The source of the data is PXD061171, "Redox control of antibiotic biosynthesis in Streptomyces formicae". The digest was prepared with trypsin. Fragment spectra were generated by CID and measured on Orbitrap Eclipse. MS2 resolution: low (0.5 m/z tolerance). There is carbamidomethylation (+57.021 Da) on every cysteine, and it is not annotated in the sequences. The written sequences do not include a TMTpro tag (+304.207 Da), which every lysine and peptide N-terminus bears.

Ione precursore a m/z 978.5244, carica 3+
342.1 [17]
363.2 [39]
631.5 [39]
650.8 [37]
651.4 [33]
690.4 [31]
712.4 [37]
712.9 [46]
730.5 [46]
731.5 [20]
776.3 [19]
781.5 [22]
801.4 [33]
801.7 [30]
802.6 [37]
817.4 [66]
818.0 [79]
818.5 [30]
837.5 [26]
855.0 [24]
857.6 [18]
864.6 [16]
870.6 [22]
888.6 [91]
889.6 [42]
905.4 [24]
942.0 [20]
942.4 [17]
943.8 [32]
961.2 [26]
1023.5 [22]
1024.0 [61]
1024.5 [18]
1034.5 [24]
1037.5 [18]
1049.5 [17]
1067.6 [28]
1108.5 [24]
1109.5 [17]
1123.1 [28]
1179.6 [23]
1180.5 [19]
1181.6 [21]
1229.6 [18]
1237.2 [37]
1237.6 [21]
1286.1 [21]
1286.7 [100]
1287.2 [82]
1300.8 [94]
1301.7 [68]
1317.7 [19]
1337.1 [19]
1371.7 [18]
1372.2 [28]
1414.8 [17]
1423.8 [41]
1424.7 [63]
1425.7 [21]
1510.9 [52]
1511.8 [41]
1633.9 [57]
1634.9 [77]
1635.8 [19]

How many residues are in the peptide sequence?
Residue count: 26.

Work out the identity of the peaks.
363.2 is y3 | 631.5 is b4 | 690.4 is y6 | 712.4 is y13^2 | 730.5 is b5 | 731.5 is b5 isotope | 817.4 is y15^2 | 837.5 is y7 | 870.6 is b7-H2O | 888.6 is b7 | 889.6 is b7 isotope | 1024.0 is y19^2 | 1037.5 is y9 | 1049.5 is b19^2 | 1108.5 is y10 | 1109.5 is y10 isotope | 1123.1 is b20^2 | 1179.6 is y11 | 1180.5 is y11 isotope | 1229.6 is b10 | 1237.6 is y24^2 | 1286.1 is b23^2 | 1286.7 is y25^2 | 1300.8 is b11 | 1301.7 is b11 isotope | 1337.1 is b24^2 | 1371.7 is b25-H2O^2 or b25-NH3^2 | 1423.8 is y13 | 1510.9 is b13 | 1511.8 is b13 isotope | 1633.9 is y15

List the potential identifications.
GVAVVASPEDAPLPFAAEAFDLVTSR
P(correct): 0.99

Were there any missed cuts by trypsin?
Missed cleavages: none.

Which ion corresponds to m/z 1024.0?
The ion at m/z 1024.0 is y19^2, corresponding to the last 19 residues (PEDAPLPFAAEAFDLVTSR), charge 2+.

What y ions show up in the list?
y3, y6, y7, y9, y10, y11, y13, y15, y19, y24 and y25.

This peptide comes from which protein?
Methyltransferase type 11 domain-containing protein (KY5_5148, A0A291QF76), residues 101 to 126.